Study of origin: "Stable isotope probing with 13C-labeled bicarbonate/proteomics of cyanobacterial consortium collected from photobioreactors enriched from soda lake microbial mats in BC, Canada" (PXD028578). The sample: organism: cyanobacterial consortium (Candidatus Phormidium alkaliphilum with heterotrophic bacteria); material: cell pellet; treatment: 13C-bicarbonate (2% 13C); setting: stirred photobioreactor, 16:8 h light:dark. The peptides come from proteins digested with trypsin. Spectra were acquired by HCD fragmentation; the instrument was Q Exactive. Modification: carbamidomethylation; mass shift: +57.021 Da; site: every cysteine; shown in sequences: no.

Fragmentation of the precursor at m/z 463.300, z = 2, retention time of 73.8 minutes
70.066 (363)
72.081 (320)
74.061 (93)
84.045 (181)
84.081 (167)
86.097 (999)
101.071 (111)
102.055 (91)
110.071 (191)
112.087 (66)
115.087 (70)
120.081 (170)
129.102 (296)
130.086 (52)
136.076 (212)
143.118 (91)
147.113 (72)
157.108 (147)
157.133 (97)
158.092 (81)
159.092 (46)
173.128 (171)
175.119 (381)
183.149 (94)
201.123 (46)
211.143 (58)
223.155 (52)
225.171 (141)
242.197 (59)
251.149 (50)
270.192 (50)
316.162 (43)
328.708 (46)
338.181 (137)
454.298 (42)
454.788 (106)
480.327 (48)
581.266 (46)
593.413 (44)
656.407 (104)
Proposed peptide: RIPIISAR
Estimated confidence: very strong
Modified residues: none
Chemical formula: C41H76N14O10
Monoisotopic mass: 924.5869 Da
Cleavages seen: 4 of 7
Residues whose order the peaks leave open: R1-I2, P3-I4, S6-A7
Annotated peaks: imm P at 70.066; imm L/I at 86.097; imm R-NH3 at 112.087; y1-H2O at 157.108; y1-NH3 at 158.092; int(IS-CO) at 173.128; y1 at 175.119; int(IP-CO) at 183.149; int(IS) at 201.123; int(IP) at 211.143; a2 at 242.197; b2 at 270.192; y3-NH3 at 316.162; y6 2+ at 328.708; parent-H2O 2+ at 454.298; parent-NH3 2+ at 454.788; b4 at 480.327; b5 at 593.413; y6 at 656.407